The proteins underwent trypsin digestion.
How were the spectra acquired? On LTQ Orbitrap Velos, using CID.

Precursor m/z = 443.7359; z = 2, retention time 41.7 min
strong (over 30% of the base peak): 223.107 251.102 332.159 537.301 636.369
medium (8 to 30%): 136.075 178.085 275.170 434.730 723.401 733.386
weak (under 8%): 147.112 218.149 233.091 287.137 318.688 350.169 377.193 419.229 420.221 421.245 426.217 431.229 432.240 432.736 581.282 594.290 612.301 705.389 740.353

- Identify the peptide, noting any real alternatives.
  #1 YSVVYGAK (prob. 0.99)

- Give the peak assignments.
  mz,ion
136.075,Imm-Y
147.112,y1
218.149,y2
223.107,a2
233.091,b2-18
251.102,b2
275.170,y3
318.688,y6^2
332.159,b3-18
350.169,b3
419.229,internal-VVYG
420.221,y4-18
431.229,b4-18
434.730,precursor-18^2
537.301,y5
594.290,b5-18
612.301,b5
636.369,y6
705.389,y7-18
723.401,y7
740.353,b7

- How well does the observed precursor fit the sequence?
  theoretical_mz=443.7371; error=-2.7 ppm.

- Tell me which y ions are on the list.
  y1, y2, y3, y5, y6 and y7.

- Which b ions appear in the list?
  b2, b3, b5 and b7.